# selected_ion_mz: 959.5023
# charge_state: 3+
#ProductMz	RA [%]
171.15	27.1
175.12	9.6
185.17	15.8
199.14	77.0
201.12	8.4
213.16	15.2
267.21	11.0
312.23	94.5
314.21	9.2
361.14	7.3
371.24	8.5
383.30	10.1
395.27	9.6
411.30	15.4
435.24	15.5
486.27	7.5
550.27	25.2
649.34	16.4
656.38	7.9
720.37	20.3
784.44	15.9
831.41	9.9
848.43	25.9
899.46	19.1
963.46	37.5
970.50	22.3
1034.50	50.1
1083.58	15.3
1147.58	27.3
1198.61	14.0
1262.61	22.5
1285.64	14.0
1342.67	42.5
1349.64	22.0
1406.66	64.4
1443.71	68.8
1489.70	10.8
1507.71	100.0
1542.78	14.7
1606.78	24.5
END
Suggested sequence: VVLVTGSDLADQAVDMLRDVDVVYAGR
Conf.: 0.60
Alternatives: another sequence or form 0.40
Precursor neutral mass: 2875.485 Da
Annotated peaks:
ion	m/z
y1	175.12
b2	199.14
b3	312.23
b4	411.30
a2	171.15
a4	383.30
int LVT	314.21
int TGSD	361.14

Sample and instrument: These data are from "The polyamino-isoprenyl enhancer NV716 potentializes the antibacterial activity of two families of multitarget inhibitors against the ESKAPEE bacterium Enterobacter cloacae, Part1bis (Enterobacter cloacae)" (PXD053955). The biological source of the sample is Enterobacter cloacae. Conditions of this sample: strain: ATCC 23355; material: cell lysate; extract: streptavidin enrichment of click-labelled proteins. Cleavage enzyme: trypsin. Measurements were performed with Q Exactive Plus as the instrument. Charge deconvolution was applied to those fragments whose charge was readable.